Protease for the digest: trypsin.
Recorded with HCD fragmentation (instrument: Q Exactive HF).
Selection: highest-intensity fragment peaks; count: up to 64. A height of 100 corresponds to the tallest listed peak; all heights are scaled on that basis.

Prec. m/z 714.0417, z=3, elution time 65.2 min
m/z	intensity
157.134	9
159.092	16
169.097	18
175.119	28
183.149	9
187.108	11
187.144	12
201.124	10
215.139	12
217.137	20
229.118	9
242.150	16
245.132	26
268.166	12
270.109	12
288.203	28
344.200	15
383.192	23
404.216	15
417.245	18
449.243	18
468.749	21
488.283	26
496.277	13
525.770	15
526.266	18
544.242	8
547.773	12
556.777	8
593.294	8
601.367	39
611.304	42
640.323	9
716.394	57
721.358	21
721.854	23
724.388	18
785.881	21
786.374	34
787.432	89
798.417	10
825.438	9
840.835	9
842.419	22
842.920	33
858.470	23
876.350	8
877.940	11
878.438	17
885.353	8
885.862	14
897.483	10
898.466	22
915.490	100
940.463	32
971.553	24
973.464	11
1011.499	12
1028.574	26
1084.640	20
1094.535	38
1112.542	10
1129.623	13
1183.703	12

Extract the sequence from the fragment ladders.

The 3+ precursor at m/z 714.0417 corresponds to a neutral mass of 2139.103 Da.

y ladder, read from the C-terminal end, beginning with water plus a proton (19.018):
y1 175.119: +156.101 = R
y2 288.203: +113.084 = L/I
y3 417.245: +129.042 = E
y4 488.283: +71.038 = A
y5 601.367: +113.084 = L/I
y6 716.394: +115.027 = D
y7 787.432: +71.038 = A
y8 915.490: +128.058 = Q
y9 1028.574: +113.084 = L/I
y10 1129.623: +101.049 = T
MH+ minus the last y ion: 1010.49 = residues not identified by this step

In the b series, reading runs from the N-terminus and begins at a proton (1.007):
b2 169.097: +168.090 = possibly A + P (order not shown)
b3 268.166: +99.069 = V
b4 383.192: +115.026 = D
b5 496.277: +113.085 = L/I
b6 611.304: +115.027 = D
b7 724.388: +113.084 = L/I
b8 825.438: +101.050 = T
b9 940.463: +115.025 = D
b10 1011.499: +71.036 = A
b11 1112.542: +101.043 = T

What the steps support is <168.090>VDLDLTDATLQADLAELR; they leave the rest open. Any L could be I.

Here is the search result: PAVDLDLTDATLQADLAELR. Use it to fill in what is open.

168.090 = PA (calculated 168.090)
Total: 2139.106 Da calculated, 2139.103 Da from the precursor.

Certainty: very high, 99%
Fragment ions: [(175.119, "y1"), (288.203, "y2"), (417.245, "y3"), (488.283, "y4"), (601.367, "y5"), (716.394, "y6"), (787.432, "y7"), (915.490, "y8"), (1028.574, "y9"), (1129.623, "y10"), (169.097, "b2"), (268.166, "b3"), (383.192, "b4"), (496.277, "b5"), (611.304, "b6"), (724.388, "b7"), (825.438, "b8"), (940.463, "b9"), (1011.499, "b10"), (1112.542, "b11"), (897.483, "y8-H2O"), (898.466, "y8-NH3"), (449.243, "y8-H2O++"), (593.294, "b6-H2O"), (1094.535, "b11-H2O"), (187.144, "LT-CO internal"), (201.124, "DL-CO internal"), (215.139, "LT internal"), (229.118, "DL internal"), (242.150, "LQ internal")]